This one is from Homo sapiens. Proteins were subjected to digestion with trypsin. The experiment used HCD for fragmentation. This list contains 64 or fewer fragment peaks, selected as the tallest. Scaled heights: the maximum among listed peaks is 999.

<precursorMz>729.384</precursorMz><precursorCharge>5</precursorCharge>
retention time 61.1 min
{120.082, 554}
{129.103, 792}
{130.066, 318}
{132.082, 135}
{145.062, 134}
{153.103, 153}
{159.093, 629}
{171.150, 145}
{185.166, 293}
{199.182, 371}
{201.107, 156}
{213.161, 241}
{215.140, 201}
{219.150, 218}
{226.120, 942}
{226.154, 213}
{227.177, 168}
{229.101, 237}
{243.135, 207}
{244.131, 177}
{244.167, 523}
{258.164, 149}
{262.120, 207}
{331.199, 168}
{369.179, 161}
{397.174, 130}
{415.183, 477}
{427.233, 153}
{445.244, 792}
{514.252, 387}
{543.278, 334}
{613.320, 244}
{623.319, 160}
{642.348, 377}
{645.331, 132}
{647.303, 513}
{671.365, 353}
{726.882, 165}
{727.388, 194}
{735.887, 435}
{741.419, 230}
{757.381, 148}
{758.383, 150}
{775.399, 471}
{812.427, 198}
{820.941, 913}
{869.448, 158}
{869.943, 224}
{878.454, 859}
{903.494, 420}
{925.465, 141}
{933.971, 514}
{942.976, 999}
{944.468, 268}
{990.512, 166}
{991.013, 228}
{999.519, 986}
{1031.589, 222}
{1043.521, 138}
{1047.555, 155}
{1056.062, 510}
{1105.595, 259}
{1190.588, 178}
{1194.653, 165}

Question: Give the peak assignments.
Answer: 120.082 (imm. F); 129.103 (y1-18); 145.062 (b2); 159.093 (imm. W); 185.166 (internal-VL-28); 199.182 (internal-LL-28); 201.107 (internal-PM-28); 213.161 (internal-VL); 215.140 (internal-LE-28); 226.120 (b3-18); 226.154 (y2-18); 227.177 (internal-LL); 229.101 (internal-PM); 243.135 (internal-LE); 244.131 (b3); 244.167 (y2); 262.120 (internal-FN); 331.199 (y3); 415.183 (internal-PMW); 427.233 (y4-18); 445.244 (y4); 514.252 (internal-PMWV); 543.278 (internal-WKPM); 613.320 (internal-PMWVV); 647.303 (y6); 671.365 (y11^2); 726.882 (y12-18^2); 727.388 (y12-18^2 M+1); 735.887 (y12^2); 757.381 (y7-18); 775.399 (y7); 812.427 (y14-17^2); 820.941 (y14^2); 869.448 (y15-18^2); 869.943 (y15-17^2); 878.454 (y15^2); 903.494 (y8); 933.971 (y16-18^2); 942.976 (y16^2); 990.512 (y17-18^2); 991.013 (y17-17^2); 999.519 (y17^2); 1031.589 (y9); 1047.555 (y18-17^2); 1056.062 (y18^2); 1105.595 (y19^2); 1194.653 (y10)

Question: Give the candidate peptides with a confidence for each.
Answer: GSVFNTWKPMWVVLLEDGIEFYKKKSDNSPK
Chance of being right: 99%
Runners-up: none found

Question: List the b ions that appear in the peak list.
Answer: b2 and b3.

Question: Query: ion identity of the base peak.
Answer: The ion at m/z 942.976 is y16^2, corresponding to the last 16 residues (EDGIEFYKKKSDNSPK), charge 2+.

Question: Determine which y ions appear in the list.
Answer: y2, y3, y4, y6, y7, y8, y9, y10, y11, y12, y14, y15, y16, y17, y18 and y19.